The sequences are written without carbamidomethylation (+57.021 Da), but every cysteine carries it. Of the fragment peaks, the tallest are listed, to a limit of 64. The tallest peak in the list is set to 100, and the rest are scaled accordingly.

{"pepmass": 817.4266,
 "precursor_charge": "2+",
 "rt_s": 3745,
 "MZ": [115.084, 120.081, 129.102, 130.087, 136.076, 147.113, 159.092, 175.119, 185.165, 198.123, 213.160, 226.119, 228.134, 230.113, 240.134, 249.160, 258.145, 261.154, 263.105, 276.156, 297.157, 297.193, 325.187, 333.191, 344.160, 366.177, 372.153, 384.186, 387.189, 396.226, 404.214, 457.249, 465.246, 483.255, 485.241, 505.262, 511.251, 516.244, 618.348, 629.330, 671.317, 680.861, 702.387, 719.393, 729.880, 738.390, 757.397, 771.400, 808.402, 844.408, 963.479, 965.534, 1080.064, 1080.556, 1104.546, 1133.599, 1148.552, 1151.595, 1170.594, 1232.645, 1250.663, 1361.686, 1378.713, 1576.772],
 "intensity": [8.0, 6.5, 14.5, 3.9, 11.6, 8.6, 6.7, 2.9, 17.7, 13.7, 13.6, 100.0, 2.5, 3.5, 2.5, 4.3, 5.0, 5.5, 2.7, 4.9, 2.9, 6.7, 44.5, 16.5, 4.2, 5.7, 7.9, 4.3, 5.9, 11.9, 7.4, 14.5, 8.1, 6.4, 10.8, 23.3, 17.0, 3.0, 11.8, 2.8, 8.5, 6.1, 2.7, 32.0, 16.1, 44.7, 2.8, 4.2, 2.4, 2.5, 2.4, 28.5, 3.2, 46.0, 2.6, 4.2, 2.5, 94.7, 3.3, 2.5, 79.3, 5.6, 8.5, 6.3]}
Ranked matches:
#1 SAPQVADFVTLTQEK (prob. 0.99)
Formula: C72H116N18O25
Explained intensity: 78%
Bonds covered: 12 of 14
Source protein: adenine phosphoribosyltransferase (SMACR_04987, A0A8S8ZF45)
Protein's organism: Sordaria macrospora
Precursor neutral mass: 1632.839 Da
Termini: one end was not made by the enzyme
Order not shown by the fragments: S1-A2, F8-V9
Interpreted peaks: 147.11 [y1], 276.16 [y2], 404.21 [y3], 505.26 [y4], 618.35 [y5], 719.39 [y6], 965.53 [y8], 1080.56 [y9], 1151.60 [y10], 1250.66 [y11], 1378.71 [y12], 738.39 [y13++], 384.19 [b4], 483.26 [b5], 129.10 [y1-H2O], 130.09 [y1-NH3], 258.15 [y2-H2O], 387.19 [y3-NH3], 1232.65 [y11-H2O], 1361.69 [y12-NH3], 680.86 [y12-H2O++], 729.88 [y13-NH3++], 366.18 [b4-H2O], 465.25 [b5-H2O], 228.13 [a3], 198.12 [internal PQ-CO], 226.12 [internal PQ], 230.11 [internal TQ], 297.16 [internal APQ], 325.19 [internal PQV], 396.23 [internal APQV], 511.25 [internal PQVAD], 120.08 [immonium F]

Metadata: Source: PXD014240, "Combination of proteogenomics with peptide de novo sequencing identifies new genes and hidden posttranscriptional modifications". Material from Sordaria macrospora was analysed. Recorded for this sample: strain: R19027 (wild type); genotype: wild type; genome: PRJNA391581; material: mycelium; time: 7 days; medium: BMM liquid medium; method: trypsin digestion, pH 8. Digestion was done with trypsin.